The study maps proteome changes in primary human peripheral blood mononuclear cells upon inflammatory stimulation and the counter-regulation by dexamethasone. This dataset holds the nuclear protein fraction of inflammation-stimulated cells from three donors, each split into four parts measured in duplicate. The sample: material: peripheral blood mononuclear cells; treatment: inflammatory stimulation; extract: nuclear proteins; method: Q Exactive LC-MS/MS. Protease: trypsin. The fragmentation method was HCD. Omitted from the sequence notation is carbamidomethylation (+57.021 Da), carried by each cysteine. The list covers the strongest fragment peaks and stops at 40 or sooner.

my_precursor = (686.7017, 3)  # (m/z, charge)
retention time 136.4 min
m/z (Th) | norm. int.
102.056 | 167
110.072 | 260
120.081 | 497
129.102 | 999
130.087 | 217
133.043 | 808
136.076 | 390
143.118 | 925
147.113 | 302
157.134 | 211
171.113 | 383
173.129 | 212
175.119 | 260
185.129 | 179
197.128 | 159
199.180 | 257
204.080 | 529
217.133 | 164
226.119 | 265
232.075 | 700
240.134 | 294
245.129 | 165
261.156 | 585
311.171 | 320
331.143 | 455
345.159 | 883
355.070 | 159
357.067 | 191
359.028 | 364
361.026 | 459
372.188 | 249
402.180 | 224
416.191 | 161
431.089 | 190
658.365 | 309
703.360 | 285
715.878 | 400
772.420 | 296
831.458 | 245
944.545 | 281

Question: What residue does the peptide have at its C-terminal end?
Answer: Lysine (K)

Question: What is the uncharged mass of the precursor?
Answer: (m/z − 1.00728) × 3 = 2057.083 Da.

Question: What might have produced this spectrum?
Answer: AVCALLN[+0.9840]SGGGIIKAEIENK - very strong

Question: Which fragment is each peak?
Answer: 102.056 = E immonium; 129.102 = y1-H2O; 130.087 = y1-NH3; 133.043 = C(cam) immonium; 143.118 = a2; 147.113 = y1; 171.113 = b2; 261.156 = y2; 331.143 = b3; 345.159 = int CAL; 372.188 = y3-H2O; 402.180 = b4; 658.365 = y13++; 703.360 = y6; 715.878 = y14++; 772.420 = y15++; 831.458 = y7; 944.545 = y8

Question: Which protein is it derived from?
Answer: Schlafen family member 5 (SLFN5, Q08AF3), residues 46 to 65.

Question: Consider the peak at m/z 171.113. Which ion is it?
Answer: Peak m/z 171.113 -> b2: the first 2 residues (AV), charge 1+.

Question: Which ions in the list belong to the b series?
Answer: b2, b3 and b4.

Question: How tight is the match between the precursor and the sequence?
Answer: The theoretical m/z is 686.7015, which gives an error of +0.3 ppm.